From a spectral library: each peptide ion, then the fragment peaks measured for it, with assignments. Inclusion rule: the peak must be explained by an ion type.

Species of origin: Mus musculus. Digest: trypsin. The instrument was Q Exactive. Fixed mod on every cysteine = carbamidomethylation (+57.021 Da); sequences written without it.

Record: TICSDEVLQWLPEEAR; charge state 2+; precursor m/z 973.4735
<pre>
pico 175.1191 intens. 6 <y1>
pico 187.1445 intens. 22 <a2>
pico 215.1386 intens. 6 <b2>
pico 246.1568 intens. 22 <y2>
pico 363.0971 intens. 10 <int(CSD)>
pico 492.1396 intens. 11 <int(CSDE)>
pico 601.2950 intens. 100 <y5>
pico 714.3865 intens. 30 <y6>
pico 900.4553 intens. 39 <y7>
pico 1028.5068 intens. 26 <y8>
pico 1141.5916 intens. 31 <y9>
pico 1240.6715 intens. 7 <y10>
pico 1731.8207 intens. 8 <y14>
</pre>
Match confidence: 0.99

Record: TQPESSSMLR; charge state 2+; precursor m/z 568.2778
<pre>
pico 84.0453 intens. 15 <imm. E-18>
pico 86.0972 intens. 33 <imm. L/I>
pico 101.0716 intens. 5 <imm. Q>
pico 102.0557 intens. 7 <imm. E>
pico 104.0530 intens. 7 <imm. M>
pico 175.1195 intens. 22 <y1>
pico 199.1078 intens. 16 <int(PE-28)>
pico 212.1042 intens. 4 <b2-18>
pico 213.0881 intens. 5 <b2-17>
pico 227.1029 intens. 13 <int(PE)>
pico 230.1143 intens. 42 <b2>
pico 288.2043 intens. 4 <y2>
pico 453.7259 intens. 27 <y8^2>
pico 680.3373 intens. 32 <y6>
pico 809.3803 intens. 15 <y7>
pico 906.4376 intens. 100 <y8>
</pre>
Match confidence: 0.99

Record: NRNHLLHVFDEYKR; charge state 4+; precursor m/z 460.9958
<pre>
pico 136.0760 intens. 67 <imm. Y>
pico 175.1193 intens. 73 <y1>
pico 209.1402 intens. 41 <int(HV-28)>
pico 223.1554 intens. 18 <int(HL-28)>
pico 233.6432 intens. 30 <y3^2>
pico 237.1352 intens. 27 <int(HV)>
pico 251.1501 intens. 36 <int(HL)>
pico 261.6306 intens. 34 <b4^2>
pico 289.1592 intens. 32 <y4-18^2>
pico 303.2146 intens. 36 <y2>
pico 318.1718 intens. 34 <b5^2>
pico 385.1938 intens. 18 <b3>
pico 443.2446 intens. 74 <b7^2>
pico 466.2782 intens. 34 <y3>
pico 492.7774 intens. 20 <b8^2>
pico 494.2585 intens. 27 <a4>
pico 505.2256 intens. 17 <b4-17>
pico 522.2543 intens. 100 <b4>
pico 547.2783 intens. 21 <y8^2>
pico 547.7824 intens. 23 <y8^2 M+1>
pico 595.3209 intens. 43 <y4>
pico 635.3356 intens. 22 <b5>
pico 710.3491 intens. 47 <y5>
pico 720.4258 intens. 18 <a6>
pico 748.4229 intens. 63 <b6>
pico 857.4168 intens. 65 <y6>
pico 956.4826 intens. 27 <y7>
</pre>
Match confidence: 0.99